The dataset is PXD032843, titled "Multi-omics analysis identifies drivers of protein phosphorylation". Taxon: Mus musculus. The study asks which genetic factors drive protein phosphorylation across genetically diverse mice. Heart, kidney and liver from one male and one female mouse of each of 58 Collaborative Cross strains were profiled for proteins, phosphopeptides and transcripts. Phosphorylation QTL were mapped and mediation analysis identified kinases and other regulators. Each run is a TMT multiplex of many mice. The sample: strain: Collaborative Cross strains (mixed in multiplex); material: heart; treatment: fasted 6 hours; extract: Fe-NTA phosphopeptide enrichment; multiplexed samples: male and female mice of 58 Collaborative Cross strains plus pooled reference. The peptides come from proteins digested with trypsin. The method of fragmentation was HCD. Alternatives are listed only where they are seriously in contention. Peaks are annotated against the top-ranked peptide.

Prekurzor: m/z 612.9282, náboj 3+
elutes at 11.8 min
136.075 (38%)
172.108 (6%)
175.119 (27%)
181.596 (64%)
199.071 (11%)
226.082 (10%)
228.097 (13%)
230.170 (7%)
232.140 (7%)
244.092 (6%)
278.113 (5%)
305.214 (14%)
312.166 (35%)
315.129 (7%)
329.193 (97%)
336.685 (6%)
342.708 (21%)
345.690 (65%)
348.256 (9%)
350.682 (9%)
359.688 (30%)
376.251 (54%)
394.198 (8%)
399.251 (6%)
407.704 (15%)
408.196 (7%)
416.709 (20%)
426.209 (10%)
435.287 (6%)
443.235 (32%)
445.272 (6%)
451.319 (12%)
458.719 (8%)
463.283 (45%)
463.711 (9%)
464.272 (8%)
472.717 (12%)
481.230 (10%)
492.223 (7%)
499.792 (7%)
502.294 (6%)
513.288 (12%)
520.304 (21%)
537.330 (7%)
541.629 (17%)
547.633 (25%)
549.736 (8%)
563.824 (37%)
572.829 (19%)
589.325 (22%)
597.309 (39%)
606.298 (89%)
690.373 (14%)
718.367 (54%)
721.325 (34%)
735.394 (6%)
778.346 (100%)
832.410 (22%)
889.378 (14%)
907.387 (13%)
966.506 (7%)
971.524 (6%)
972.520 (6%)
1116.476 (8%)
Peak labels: 136.075 -> immonium Y | 175.119 -> y1 | 226.082 -> int(EN-H2O) | 232.140 -> y2 | 244.092 -> int(EN) | 278.113 -> int(YN) | 305.214 -> tag ion | 312.166 -> y3-NH3 | 329.193 -> y3 | 348.256 -> a1 | 376.251 -> b1 | 426.209 -> y4-NH3 | 435.287 -> a2 | 443.235 -> y4 | 445.272 -> b2-H2O | 463.283 -> b2 | 502.294 -> b3-H2O | 520.304 -> b3 | 589.325 -> b4-H3PO4 | 606.298 -> y5 | 718.367 -> b5-H3PO4 | 721.325 -> y6 | 778.346 -> y7 | 832.410 -> b6-H3PO4 | 889.378 -> y8-H2O | 907.387 -> y8
Interpretation: (+304.21)-ASGS(+79.97)ENEGDYNPGR, probability 99%
PTMs: a TMTpro tag on the N-terminus and phosphorylation on S4
Molecular formula: C65[13C]7H111N20[15N]2O32P
Monoisotopic mass: 1835.7648 Da
Matched intensity: 57%
Bond coverage: 11 of 13
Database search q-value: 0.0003
Protein's organism: Mus musculus